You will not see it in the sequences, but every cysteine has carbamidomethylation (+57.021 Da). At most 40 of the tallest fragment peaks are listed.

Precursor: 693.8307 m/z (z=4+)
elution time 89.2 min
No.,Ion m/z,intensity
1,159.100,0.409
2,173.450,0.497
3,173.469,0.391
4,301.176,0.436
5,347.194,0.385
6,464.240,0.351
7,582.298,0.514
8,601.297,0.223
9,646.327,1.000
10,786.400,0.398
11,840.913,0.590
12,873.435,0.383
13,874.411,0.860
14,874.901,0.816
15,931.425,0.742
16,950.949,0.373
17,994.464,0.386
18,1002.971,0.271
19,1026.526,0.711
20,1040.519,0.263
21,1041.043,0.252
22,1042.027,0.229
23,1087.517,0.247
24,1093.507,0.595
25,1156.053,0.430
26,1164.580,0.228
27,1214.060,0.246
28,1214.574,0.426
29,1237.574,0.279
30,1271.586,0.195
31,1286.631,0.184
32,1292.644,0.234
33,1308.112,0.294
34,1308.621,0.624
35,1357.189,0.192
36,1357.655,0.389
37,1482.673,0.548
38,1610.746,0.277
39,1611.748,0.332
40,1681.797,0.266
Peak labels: 159.100 (z1), 301.176 (z3), 464.240 (z4), 601.297 (z5), 1026.526 (z9), 582.298 (z10(2+)), 646.327 (z11(2+)), 840.913 (z14(2+)), 950.949 (z16(2+)), 994.464 (z17(2+)), 1214.060 (z21(2+)), 347.194 (c3), 786.400 (c7), 873.435 (c8), 1093.507 (c10), 1482.673 (c13), 1610.746 (c14), 874.411 (c15(2+)), 931.425 (c16(2+)), 1308.112 (c23(2+)), 1308.621 (c23(2+) iso1), 1611.748 (c14 iso1)
Peptide call: ESLDPNISYGEPYQHNTPLHYAAR
Reliability: 0.99
Mods: none; Formula: C123H178N34O40; Monoisotopic mass: 2771.2940 Da; Error: -0.1 ppm; Matched intensity: 65%; Bonds covered: 12 of 23; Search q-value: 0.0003; Protein: Ankyrin repeat and IBR domain-containing protein 1 (Ankib1, Q6ZPS6); Precursor neutral mass: 2771.294 Da; Stretches of unproven order: E1-L3, D4-I7, Y9-G10, E11-Y13, T17-L19

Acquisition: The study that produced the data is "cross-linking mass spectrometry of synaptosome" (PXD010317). Organism(s): Mus musculus. Sample conditions: run type: fraction series; strain: C57BL/6; material: cerebellum; extract: synaptosome fraction; treatment: DSSO cross-linking; fraction: SCX fraction 18. The enzyme used for digestion was trypsin. Setup: LTQ Orbitrap Elite, ETD.